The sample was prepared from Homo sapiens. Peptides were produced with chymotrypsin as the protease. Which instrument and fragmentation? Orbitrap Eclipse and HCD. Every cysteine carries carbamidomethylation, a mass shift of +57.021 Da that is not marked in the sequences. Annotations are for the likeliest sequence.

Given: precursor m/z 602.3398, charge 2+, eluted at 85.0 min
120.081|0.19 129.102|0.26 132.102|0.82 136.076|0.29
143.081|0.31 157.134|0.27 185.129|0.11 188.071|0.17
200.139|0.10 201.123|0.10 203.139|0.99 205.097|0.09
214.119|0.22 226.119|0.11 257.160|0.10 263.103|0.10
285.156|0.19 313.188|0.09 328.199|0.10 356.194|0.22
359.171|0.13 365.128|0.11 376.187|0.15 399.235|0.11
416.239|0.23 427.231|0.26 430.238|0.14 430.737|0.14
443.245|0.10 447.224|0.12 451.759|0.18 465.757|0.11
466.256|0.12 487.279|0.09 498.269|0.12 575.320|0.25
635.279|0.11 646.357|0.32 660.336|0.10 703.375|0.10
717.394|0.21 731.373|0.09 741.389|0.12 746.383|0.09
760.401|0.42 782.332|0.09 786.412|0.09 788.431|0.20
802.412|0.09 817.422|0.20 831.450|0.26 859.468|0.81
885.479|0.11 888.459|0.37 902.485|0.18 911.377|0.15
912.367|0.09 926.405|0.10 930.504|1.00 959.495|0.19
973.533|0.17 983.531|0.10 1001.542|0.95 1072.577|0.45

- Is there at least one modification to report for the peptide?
  Modifications to report: none.

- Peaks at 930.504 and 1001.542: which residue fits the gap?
  The interval measures 71.038 and matches alanine (A), residue mass 71.037.

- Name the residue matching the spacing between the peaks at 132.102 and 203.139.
  The residue matching the gap of 71.037 is alanine (A), residue mass 71.037.

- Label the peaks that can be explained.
  120.081 (Imm-F); 132.102 (y(1)); 143.081 (internal-AA); 185.129 (y(2)-H2O); 200.139 (b(2)); 203.139 (y(2)); 214.119 (internal-GGV); 263.103 (internal-DF); 285.156 (internal-AGGV); 313.188 (internal-VAAA); 376.187 (internal-DFL); 430.238 (b(9)++); 430.737 (b(9)++ iso1); 447.224 (internal-DFLA); 465.757 (b(10)++); 466.256 (b(10)++ iso1); 575.320 (b(5)); 646.357 (b(6)); 703.375 (b(7)); 760.401 (b(8)); 859.468 (b(9)); 930.504 (b(10)); 983.531 (b(11)-H2O); 1001.542 (b(11)); 1072.577 (b(12))

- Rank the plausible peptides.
  #1 AKDFLAGGVAAAI (0.99)

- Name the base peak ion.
  You are looking at b(10) at m/z 930.504, which corresponds to the first 10 residues (AKDFLAGGVA), charge 1+.

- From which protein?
  ADP/ATP translocase 2 (SLC25A5, P05141), residues 9 to 21.

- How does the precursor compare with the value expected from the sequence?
  Calc. m/z 602.3402, error -0.7 ppm.